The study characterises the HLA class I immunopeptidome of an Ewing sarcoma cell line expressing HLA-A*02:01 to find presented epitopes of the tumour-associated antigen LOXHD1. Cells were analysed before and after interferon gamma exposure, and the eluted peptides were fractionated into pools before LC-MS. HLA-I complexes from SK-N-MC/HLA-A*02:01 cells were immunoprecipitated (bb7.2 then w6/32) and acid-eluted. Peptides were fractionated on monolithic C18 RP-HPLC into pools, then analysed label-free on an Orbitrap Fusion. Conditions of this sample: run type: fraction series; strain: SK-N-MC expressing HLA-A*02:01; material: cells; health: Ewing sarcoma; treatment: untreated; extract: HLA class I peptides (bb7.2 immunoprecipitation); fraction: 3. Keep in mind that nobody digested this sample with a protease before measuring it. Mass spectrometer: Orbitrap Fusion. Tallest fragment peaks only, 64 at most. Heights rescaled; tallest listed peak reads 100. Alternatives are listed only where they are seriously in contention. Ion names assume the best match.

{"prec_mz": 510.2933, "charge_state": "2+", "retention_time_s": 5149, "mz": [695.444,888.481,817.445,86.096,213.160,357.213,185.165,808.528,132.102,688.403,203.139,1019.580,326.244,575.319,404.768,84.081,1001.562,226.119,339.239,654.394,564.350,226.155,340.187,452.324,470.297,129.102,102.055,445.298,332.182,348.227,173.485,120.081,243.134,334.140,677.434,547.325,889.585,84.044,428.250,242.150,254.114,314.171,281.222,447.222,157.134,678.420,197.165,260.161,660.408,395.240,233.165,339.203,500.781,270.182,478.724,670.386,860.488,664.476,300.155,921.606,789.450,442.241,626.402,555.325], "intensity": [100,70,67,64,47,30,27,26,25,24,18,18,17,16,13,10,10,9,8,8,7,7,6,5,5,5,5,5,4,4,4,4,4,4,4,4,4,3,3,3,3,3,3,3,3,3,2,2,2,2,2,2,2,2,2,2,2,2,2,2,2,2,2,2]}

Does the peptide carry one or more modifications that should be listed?
No, none to report.

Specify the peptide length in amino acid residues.
Number of residues: 9.

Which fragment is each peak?
132.102 y1, 203.139 y2, 332.182 y3, 357.213 b3, 428.250 b4, 575.319 b5, 688.403 b6, 817.445 b7, 888.481 b8, 314.171 y3-H2O, 339.203 b3-H2O, 340.187 b3-NH3, 670.386 b6-H2O, 547.325 a5, 660.408 a6, 789.450 a7, 860.488 a8, 1019.580 p, 243.134 int. IE, 300.155 int. LDA, 334.140 int. DAF, 447.222 int. LDAF, 84.044 imm. E-H2O, 84.081 imm. K-NH3, 86.096 imm. L/I, 102.055 imm. E, 120.081 imm. F

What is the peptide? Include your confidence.
KLDAFIEAL (firm)
Another precursor seems to contribute: VLIPKLPQL, 2+, precursor 510.84. Ions: 213.160 b2, 260.161 y2, 326.244 b3, 470.297 y4, 664.476 b6, 695.444 y6, 808.528 y7, 889.585 b8